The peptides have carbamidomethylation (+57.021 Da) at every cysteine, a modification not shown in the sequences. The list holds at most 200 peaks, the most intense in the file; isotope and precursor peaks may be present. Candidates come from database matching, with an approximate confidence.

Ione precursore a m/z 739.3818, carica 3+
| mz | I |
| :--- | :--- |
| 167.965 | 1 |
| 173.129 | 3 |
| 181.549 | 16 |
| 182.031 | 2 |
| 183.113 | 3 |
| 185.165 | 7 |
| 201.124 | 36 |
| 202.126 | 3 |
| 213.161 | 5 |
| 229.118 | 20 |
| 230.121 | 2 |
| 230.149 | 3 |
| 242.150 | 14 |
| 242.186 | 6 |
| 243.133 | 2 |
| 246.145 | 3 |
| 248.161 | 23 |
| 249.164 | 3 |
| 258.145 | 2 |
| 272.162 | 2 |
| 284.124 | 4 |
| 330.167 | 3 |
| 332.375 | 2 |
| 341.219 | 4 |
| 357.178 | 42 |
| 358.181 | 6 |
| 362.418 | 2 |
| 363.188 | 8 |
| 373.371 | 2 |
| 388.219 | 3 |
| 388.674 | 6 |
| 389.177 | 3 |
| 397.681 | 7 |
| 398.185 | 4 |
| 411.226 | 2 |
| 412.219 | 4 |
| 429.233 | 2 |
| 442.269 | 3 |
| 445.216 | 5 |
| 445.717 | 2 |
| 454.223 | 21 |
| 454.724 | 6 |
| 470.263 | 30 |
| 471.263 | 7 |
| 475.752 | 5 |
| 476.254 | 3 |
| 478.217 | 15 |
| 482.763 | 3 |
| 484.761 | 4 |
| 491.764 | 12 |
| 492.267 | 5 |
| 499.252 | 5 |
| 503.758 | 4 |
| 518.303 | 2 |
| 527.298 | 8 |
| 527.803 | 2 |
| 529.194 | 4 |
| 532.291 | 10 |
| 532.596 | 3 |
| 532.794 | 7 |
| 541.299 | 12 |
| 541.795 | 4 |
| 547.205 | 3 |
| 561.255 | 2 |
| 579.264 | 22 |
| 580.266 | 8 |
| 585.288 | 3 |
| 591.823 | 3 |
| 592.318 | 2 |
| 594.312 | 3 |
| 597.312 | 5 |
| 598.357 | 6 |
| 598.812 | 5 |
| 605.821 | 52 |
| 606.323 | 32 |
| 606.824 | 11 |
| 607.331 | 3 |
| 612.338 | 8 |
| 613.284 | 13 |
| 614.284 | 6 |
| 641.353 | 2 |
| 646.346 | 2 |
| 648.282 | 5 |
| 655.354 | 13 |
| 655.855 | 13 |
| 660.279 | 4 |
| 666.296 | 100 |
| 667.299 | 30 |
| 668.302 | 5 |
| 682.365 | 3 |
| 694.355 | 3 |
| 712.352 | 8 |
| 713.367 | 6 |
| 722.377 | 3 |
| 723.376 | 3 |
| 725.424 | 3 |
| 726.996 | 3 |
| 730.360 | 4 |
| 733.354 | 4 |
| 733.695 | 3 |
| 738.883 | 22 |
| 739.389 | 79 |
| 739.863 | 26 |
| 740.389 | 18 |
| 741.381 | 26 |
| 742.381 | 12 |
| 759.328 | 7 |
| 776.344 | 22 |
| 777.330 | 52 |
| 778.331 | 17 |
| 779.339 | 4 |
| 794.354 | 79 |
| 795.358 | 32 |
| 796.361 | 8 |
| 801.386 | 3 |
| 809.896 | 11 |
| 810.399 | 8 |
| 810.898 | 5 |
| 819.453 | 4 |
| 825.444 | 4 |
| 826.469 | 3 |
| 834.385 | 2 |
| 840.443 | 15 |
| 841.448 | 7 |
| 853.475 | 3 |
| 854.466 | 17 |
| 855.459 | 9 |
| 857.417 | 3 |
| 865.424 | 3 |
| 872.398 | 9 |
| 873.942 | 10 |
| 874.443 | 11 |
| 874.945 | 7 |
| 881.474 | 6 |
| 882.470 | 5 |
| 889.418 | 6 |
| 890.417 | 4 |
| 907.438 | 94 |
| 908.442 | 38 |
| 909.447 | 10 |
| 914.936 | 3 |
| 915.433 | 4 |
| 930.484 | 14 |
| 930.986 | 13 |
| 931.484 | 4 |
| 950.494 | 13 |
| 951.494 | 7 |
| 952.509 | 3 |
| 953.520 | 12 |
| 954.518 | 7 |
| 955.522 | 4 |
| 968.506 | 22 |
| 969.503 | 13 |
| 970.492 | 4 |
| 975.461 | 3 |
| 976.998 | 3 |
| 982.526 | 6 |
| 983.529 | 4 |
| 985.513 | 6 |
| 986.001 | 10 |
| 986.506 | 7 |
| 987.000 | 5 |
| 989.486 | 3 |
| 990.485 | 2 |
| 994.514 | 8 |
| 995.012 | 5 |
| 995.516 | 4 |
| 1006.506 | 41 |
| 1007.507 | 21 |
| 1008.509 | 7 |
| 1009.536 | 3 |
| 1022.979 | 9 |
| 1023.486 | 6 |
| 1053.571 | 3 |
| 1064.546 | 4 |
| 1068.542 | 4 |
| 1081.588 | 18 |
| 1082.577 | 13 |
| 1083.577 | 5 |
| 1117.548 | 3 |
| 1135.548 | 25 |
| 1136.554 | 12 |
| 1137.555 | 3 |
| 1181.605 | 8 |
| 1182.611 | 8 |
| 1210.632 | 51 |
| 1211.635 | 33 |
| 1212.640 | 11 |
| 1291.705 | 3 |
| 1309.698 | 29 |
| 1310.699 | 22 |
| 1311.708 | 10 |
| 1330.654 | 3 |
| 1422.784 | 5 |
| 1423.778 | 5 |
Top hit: DLQIKPGESLEVIQSTDDTK (confident, 99%)
Modified residues: none; Theoretical neutral mass: 2215.1220 Da; Matched intensity: 73%; Backbone bonds with an ion: 15 of 19; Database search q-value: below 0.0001; Source protein: FYN-binding protein 1 (Fyb1, O35601); Protein positions: 762-781; Organism: Mus musculus; Observed mass: 2215.124 Da; Order taken from the database: D1-L2, P6-E8, T19-K20
Fragment annotation: VI-28 internal (185.165), a2 (201.124), a2+i (202.126), VI internal (213.161), b2 (229.118), b2+i (230.121), y2-18 (230.149), LQ internal (242.150), IK internal (242.186), LE internal (243.133), y2 (248.161), y2+i (249.164), PGE internal (284.124), ESL internal (330.167), VIQ internal (341.219), b3 (357.178), b3+i (358.181), y3 (363.188), y7-18^2 (388.674), y7-18^2+i (389.177), y7^2 (397.681), y7^2+i (398.185), KPGE internal (412.219), SLEV internal (429.233), a4 (442.269), y8-18^2 (445.216), y8-18^2+i (445.717), y8^2 (454.223), y8^2+i (454.724), b4 (470.263), b4+i (471.263), b9-18^2 (475.752), b9-18^2+i (476.254), y4 (478.217), b9^2 (484.761), y9^2 (503.758), b10-18^2 (532.291), b10-18^2+i (532.794), b10^2 (541.299), y5-18 (561.255), y5 (579.264), y5+i (580.266), b11-17^2 (597.312), b5 (598.357), b11^2 (605.821), b11^2+i (606.323), b11^2+2i (606.824), b11^2+3i (607.331), PGESLE internal (613.284), PGESLE internal+i (614.284), b12-18^2 (646.346), y6-18 (648.282), b12^2 (655.354), b12^2+i (655.855), y6 (666.296), y6+i (667.299), y6+2i (668.302), y7-18 (776.344), y7-17 (777.330), y7-17+i (778.331), y7-17+2i (779.339), y7 (794.354), y7+i (795.358), y7+2i (796.361), y15-17^2 (801.386), y15^2 (809.896), y15^2+i (810.399), y15^2+2i (810.898), a8 (853.475), y16-17^2 (865.424), y16^2 (873.942), y16^2+i (874.443), y16^2+2i (874.945), b8 (881.474), b8+i (882.470), y8 (907.438), y8+i (908.442), y8+2i (909.447), y17^2 (930.484), y17^2+i (930.986), y17^2+2i (931.484), b9-18 (950.494), b9-18+i (951.494), b9 (968.506), b9+i (969.503), y18-18^2 (985.513), y18-17^2 (986.001), y18-17^2+i (986.506), y18-17^2+2i (987.000), y9-17 (989.486), y9-17+i (990.485), y18^2 (994.514), y18^2+i (995.012), y18^2+2i (995.516), y9 (1006.506), y9+i (1007.507), y9+2i (1008.509), b10 (1081.588), y10-18 (1117.548), y10 (1135.548), y10+i (1136.554), y10+2i (1137.555), b11 (1210.632), b11+i (1211.635), b11+2i (1212.640), b12 (1309.698), b12+i (1310.699), b12+2i (1311.708), b13 (1422.784), b13+i (1423.778)

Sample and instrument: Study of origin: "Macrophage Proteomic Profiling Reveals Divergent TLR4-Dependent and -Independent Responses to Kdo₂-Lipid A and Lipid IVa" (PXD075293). Taxonomy: Mus musculus. Recorded for this sample: strain: immortalized bone-marrow-derived macrophages (iBMDM); material: cells; genotype: wild type; treatment: Pam3CSK4 priming then transfected Kdo2-lipid A (double stimulation); time: 6 h priming then 24 h transfection. Protease used: trypsin. Mass spectrometer LTQ Orbitrap Elite, fragmentation HCD.